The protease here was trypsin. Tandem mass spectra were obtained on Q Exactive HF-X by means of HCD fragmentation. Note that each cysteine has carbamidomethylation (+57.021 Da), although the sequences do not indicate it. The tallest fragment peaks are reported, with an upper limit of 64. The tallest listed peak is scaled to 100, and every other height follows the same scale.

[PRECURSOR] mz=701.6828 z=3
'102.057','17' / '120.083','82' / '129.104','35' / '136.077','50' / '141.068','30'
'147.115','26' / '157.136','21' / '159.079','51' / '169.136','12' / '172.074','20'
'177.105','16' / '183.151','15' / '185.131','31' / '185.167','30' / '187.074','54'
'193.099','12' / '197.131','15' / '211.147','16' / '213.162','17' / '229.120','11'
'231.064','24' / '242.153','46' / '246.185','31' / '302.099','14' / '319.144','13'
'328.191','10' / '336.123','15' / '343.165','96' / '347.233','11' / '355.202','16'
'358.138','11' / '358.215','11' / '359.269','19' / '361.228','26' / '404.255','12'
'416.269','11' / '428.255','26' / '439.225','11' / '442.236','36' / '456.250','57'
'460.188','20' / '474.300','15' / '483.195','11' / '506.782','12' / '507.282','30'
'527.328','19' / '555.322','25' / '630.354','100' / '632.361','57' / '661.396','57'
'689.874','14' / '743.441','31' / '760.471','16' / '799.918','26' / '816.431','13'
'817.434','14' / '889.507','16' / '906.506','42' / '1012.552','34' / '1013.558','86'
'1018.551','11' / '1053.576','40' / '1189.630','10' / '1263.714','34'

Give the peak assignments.
y1+ +K 147.115; y3+ +KE 404.255; y5+ +PE 630.354; y6+ +L 743.441; y7+ +Y 906.506; y8+ +F 1053.576; y10+ +PL 1263.714; y10++ 632.361; y11++ +D 689.874; y13++ +GY 799.918; b2+ +GE 187.074; b4+ +NG 358.138; y1-H2O+ 129.104; a2+ 159.079; internal NGF 319.144; internal GYD 336.123; internal PEK 355.202; internal PLF 358.215; internal FGYD 483.195; Imm-E 102.057; Imm-F 120.083; Imm-Y 136.077

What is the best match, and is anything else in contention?
GENGFGYDPLFYLPEKEK
How sure: 0.99
Not ruled out: -
Further peaks fit a co-eluting peptide: ALGFPVVDADIGAR/2 at m/z 700.89, with b2+ 185.131; b3+ 242.153; y4+ 416.269; y8+ 816.431; y10+ 1012.552